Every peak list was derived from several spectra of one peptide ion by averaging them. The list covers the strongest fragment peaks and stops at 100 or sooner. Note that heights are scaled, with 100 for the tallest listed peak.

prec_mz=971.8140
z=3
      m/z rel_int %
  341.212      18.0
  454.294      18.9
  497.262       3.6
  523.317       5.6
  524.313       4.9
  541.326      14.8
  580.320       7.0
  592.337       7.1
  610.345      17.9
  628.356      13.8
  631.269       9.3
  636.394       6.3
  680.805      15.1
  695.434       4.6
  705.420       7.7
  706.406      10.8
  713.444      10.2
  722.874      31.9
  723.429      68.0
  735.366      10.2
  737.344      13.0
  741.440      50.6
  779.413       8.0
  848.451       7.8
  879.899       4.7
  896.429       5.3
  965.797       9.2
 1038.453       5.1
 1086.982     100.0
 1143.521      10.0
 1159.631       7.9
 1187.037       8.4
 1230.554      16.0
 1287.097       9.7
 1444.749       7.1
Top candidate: NLLLSSLPPDFDVIC(+57.02)THPMFGPESAR
Reliability: tentative
Close rivals: n/a
What each peak is:
341.212 → b3
454.294 → b4
523.317 → b5-H2O
541.326 → b5
610.345 → b6-H2O
628.356 → b6
713.444 → a7
723.429 → b7-H2O
741.440 → b7
965.797 → prec-H2O³⁺
1038.453 → y18²⁺
1086.982 → y19²⁺
1143.521 → y20²⁺
1187.037 → y21²⁺
1230.554 → y22²⁺
1287.097 → y23²⁺

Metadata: This one is from Zea mays. Fragmentation by CID.